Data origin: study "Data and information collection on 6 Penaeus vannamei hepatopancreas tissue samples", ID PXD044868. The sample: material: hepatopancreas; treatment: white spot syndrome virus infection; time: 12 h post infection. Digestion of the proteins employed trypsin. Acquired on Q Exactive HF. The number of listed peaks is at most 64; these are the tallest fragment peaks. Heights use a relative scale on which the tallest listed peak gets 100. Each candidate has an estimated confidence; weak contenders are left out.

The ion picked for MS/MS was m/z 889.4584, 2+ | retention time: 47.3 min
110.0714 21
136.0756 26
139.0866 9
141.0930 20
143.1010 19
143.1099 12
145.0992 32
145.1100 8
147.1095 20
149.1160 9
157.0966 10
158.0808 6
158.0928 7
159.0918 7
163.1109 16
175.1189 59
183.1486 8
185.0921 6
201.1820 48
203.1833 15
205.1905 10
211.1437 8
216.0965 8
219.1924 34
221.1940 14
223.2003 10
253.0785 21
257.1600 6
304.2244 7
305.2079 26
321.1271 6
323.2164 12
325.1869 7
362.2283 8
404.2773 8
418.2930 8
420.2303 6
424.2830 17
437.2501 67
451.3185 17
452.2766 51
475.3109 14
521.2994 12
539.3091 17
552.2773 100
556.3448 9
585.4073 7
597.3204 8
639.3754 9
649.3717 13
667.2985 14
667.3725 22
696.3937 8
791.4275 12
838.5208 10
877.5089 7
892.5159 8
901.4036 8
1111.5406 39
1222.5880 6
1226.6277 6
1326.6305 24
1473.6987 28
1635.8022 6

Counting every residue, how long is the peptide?
12 amino acid residues.

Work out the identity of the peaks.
{"175.1189": "y1", "437.2501": "y3", "552.2773": "y4", "667.2985": "y5", "901.4036": "y7", "1111.5406": "y9", "1326.6305": "y11", "452.2766": "b1", "539.3091": "b2", "667.3725": "b3", "877.5089": "b5", "1226.6277": "b8", "158.0928": "y1-NH3", "257.1600": "y2-NH3", "521.2994": "b2-H2O", "424.2830": "a1", "639.3754": "a3", "183.1486": "int(PL-CO)", "211.1437": "int(PL)", "216.0965": "int(SQ)", "136.0756": "Imm-Y"}

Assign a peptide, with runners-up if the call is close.
(itraq8)-FSQPLSFN(deam)DYVR, near certain, 99%

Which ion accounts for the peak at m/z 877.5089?
Ion: b5. m/z: 877.5089. Corresponds to the first 5 residues (FSQPL), charge 1+.

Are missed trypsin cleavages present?
No site was missed.

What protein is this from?
Trypsinogen 2 (C7M84_012950, A0A3R7M136), residues 135 to 146; it is shared, with other genes numbering 4.